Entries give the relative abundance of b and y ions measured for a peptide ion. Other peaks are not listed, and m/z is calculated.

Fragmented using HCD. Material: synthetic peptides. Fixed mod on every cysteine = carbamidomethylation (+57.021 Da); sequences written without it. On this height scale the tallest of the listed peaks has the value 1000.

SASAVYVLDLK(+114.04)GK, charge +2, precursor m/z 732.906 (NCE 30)
```
(1306.737, 20) y11
(1219.704, 30) y10
(1148.667, 190) y9
(1049.599, 1000) y8
(1019.541, 20) b10
(906.457, 20) b9
(886.536, 490) y7
(787.467, 660) y6
(678.346, 80) b7
(674.383, 390) y5
(653.872, 20) y11++
(579.277, 130) b6
(559.356, 290) y4
(525.303, 30) y8++
(446.272, 220) y3
(416.214, 290) b5
(317.146, 360) b4
(246.108, 110) b3
(204.134, 20) y2
(159.076, 110) b2
(147.113, 20) y1
```

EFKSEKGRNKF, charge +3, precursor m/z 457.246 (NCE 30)
```
(965.516, 90) y8
(749.442, 80) y6
(621.347, 400) y5
(620.844, 240) y10++
(602.825, 980) b10++
(547.309, 790) y9++
(483.262, 1000) y8++
(439.746, 70) y7++
(375.224, 280) y6++
(311.177, 60) y5++
(294.181, 120) y2
(166.086, 740) y1
```

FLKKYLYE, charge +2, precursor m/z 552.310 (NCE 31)
```
(956.545, 290) y7
(843.461, 1000) y6
(793.497, 350) b6
(715.366, 290) y5
(680.413, 170) b5
(587.271, 40) y4
(517.350, 80) b4
(478.784, 610) b7++
(424.208, 40) y3
(422.234, 210) y6++
(397.252, 60) b6++
(389.255, 60) b3
(311.124, 710) y2
(261.160, 280) b2
(148.060, 510) y1
```

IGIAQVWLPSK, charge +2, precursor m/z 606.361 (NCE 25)
```
(1098.631, 250) y10
(1041.609, 80) y9
(928.525, 650) y8
(881.524, 170) b8
(857.488, 410) y7
(768.440, 170) b7
(729.429, 370) y6
(630.361, 460) y5
(582.361, 130) b6
(549.819, 20) y10++
(521.308, 100) y9++
(483.293, 100) b5
(464.766, 50) y8++
(444.282, 330) y4
(429.248, 40) y7++
(355.234, 150) b4
(331.198, 1000) y3
(284.197, 270) b3
(234.145, 60) y2
(171.113, 140) b2
(147.113, 40) y1
```

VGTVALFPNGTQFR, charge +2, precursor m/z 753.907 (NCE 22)
```
(1249.669, 10) y11
(1150.600, 200) y10
(1079.563, 260) y9
(966.479, 560) y8
(819.411, 1000) y7
(722.358, 20) y6
(688.403, 180) b7
(675.862, 20) y12++
(625.338, 30) y11++
(608.315, 10) y5
(575.804, 10) y10++
(541.334, 150) b6
(483.743, 10) y8++
(450.246, 10) y3
(428.250, 110) b5
(357.213, 40) b4
(322.187, 10) y2
(258.145, 40) b3
(175.119, 10) y1
```